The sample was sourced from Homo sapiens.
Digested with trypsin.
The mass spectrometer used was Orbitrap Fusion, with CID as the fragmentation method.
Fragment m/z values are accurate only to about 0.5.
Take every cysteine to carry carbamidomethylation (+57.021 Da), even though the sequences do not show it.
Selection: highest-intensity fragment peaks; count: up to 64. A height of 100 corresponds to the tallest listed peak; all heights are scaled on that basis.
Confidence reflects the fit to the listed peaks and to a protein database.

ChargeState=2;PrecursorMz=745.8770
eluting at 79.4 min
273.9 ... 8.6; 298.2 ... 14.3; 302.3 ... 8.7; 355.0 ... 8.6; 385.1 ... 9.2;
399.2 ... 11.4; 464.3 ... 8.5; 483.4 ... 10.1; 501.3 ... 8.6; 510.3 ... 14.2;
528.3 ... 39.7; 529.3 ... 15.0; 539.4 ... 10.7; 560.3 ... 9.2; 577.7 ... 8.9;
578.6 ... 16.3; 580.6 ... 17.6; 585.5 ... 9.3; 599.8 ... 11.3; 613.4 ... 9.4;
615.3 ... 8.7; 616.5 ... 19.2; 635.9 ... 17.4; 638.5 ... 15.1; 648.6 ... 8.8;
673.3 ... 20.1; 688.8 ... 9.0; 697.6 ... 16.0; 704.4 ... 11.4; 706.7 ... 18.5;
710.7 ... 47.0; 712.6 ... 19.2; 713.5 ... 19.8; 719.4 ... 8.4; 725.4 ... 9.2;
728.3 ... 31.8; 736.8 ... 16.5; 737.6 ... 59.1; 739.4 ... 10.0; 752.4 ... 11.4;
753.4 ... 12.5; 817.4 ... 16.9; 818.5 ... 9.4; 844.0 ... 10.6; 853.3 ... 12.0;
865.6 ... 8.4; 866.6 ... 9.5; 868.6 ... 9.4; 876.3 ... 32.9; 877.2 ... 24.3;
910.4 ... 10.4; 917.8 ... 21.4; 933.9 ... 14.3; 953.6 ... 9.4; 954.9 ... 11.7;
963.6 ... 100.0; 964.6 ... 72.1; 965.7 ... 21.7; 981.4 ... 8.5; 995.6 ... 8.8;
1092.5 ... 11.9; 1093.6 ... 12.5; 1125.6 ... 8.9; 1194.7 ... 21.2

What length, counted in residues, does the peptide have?
The peptide is 14 residues long.

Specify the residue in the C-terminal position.
Glutamine, symbol Q.

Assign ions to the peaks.
539.4 y5
638.5 y6
753.4 y7
866.6 y8
963.6 y9
1092.5 y10
710.7 y13^2
298.2 b3
399.2 b4
528.3 b5
853.3 b8
510.3 b5-H2O
736.8 precursor-H2O^2
529.3 b5+i
964.6 y9+i

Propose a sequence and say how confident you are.
APETEPIDVAAHLQ
Probability correct: 99%